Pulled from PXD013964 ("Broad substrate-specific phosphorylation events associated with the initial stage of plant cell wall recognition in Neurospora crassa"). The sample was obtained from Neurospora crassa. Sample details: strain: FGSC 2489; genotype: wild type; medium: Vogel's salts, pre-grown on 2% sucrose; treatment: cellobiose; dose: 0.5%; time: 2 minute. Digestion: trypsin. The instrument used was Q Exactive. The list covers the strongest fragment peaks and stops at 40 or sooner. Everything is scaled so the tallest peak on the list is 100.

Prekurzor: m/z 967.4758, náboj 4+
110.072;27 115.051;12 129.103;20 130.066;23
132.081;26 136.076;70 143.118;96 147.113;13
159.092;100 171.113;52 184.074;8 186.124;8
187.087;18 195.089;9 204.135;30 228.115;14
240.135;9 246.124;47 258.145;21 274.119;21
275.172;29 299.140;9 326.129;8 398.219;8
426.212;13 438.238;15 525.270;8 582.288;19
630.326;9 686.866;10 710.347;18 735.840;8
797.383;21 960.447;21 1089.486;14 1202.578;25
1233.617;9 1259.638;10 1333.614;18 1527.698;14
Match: GLSWGGSLIRPEATGYGLVYYVGHMLEYSGAGSYAGK
Match confidence: 0.90
Calculated mass: 3865.8774 Da; Mass error: -0.9 ppm; Backbone bonds with an ion: 16 of 36; Protein's organism: Neurospora crassa; Order not fixed by the main ion series: G1-L2, W4-V22, G30-A31
Peak annotations: 159.092 immonium W; 143.118 a2; 136.076 immonium Y; 171.113 b2; 246.124 int SW-28; 204.135 y2; 275.172 y3; 110.072 immonium H; 1202.578 y12; 274.119 int SW; 797.383 y9; 960.447 y10; 258.145 b3; 129.103 y1-18; 582.288 y6; 710.347 y8; 1333.614 y13; 438.238 y4; 1527.698 y15; 1089.486 y11; 147.113 y1; 426.212 b4-18; 115.051 int GG; 240.135 b3-18; 195.089 int GH; 735.840 y14^2; 525.270 y5; 186.124 y2-18; 326.129 int GHM